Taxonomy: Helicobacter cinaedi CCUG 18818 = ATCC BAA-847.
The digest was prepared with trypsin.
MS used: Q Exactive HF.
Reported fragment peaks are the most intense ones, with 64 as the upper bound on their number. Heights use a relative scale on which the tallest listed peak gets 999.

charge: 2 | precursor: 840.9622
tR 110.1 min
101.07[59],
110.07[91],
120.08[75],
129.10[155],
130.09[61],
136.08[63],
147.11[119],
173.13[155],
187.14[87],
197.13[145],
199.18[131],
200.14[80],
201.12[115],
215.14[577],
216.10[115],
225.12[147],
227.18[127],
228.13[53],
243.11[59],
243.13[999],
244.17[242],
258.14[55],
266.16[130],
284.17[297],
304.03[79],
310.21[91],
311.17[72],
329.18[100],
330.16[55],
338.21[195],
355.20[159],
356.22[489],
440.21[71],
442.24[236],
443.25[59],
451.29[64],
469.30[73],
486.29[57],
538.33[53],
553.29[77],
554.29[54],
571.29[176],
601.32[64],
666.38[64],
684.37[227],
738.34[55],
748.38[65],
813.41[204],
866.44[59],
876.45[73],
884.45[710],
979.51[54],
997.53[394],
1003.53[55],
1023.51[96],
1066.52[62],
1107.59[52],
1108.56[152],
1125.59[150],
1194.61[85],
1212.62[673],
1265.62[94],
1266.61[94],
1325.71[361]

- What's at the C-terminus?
  Lysine [K].

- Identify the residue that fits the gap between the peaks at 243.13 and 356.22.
  The spacing comes out at 113.09. That corresponds to leucine or isoleucine (L/I), residue mass 113.08.

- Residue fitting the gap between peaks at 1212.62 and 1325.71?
  The observed gap, 113.09, agrees with the residue mass of leucine or isoleucine (L/I), 113.08.

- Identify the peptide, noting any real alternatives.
  ELILSQIAELESAHK
Confidence in the match: 0.99

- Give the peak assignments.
  243.13 is b2; 884.45 is y8; 1212.62 is y11; 215.14 is a2; 356.22 is b3; 997.53 is y9; 1325.71 is y12; 442.24 is y4; 684.37 is y6; 813.41 is y7; 338.21 is b3-H2O; 571.29 is y5; 173.13 is int LS-CO; 129.10 is y1-H2O; 1108.56 is y10-NH3; 1125.59 is y10; 225.12 is b2-H2O; 199.18 is int LI-CO; 227.18 is int LI; 147.11 is y1; 216.10 is int SQ; 201.12 is int LS; 329.18 is int LSQ; 110.07 is imm(H); 1194.61 is y11-H2O; 469.30 is b4; 311.17 is int LSQ-H2O; 451.29 is b4-H2O; 666.38 is b6-H2O; 130.09 is y1-NH3; 101.07 is imm(Q); 866.44 is y8-H2O; 330.16 is int LES; 1107.59 is y10-H2O
Probable second peptide in the scan: ITSINQFQFDIEPK, 2+, precursor 840.44. Ions: 244.17 is y2; 486.29 is y4; 601.32 is y5; 748.38 is y6; 876.45 is y7; 1023.51 is y8; 1265.62 is y10